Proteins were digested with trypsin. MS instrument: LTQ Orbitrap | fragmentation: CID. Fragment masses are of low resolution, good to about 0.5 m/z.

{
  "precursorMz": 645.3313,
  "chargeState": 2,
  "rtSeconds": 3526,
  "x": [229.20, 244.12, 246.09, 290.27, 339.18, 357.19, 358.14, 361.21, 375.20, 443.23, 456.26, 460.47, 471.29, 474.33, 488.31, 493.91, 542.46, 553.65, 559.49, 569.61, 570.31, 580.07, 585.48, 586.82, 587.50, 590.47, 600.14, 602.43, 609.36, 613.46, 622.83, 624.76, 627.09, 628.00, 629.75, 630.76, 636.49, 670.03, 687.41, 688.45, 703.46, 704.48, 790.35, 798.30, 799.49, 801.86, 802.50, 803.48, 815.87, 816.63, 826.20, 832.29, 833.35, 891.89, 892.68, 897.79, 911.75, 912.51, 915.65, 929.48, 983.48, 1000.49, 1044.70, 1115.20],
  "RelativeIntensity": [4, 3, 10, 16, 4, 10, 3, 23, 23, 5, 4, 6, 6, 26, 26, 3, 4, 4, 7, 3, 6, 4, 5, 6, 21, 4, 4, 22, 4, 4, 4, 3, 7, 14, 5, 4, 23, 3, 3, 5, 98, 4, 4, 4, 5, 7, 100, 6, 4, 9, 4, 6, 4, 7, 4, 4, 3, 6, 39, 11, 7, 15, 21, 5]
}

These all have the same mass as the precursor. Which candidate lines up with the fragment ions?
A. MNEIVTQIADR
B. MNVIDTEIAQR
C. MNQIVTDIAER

Answer: A
How many b and y ions does each candidate match? 18 for A, 6 for B and 11 for C.

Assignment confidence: very strong, 99%
Ions assigned: 229.20 = b2-NH3, 246.09 = b2, 290.27 = y2, 357.19 = b3-H2O, 361.21 = y3, 375.20 = b3, 456.26 = y4-H2O, 471.29 = b4-NH3, 474.33 = y4, 488.31 = b4, 570.31 = b5-NH3, 587.50 = b5, 602.43 = y5, 636.49 = precursor-H2O(2+), 688.45 = b6, 703.46 = y6, 704.48 = y6 isotope, 799.49 = b7-NH3, 802.50 = y7, 803.48 = y7 isotope, 816.63 = b7, 912.51 = b8-NH3, 915.65 = y8, 929.48 = b8, 983.48 = b9-NH3, 1000.49 = b9, 1044.70 = y9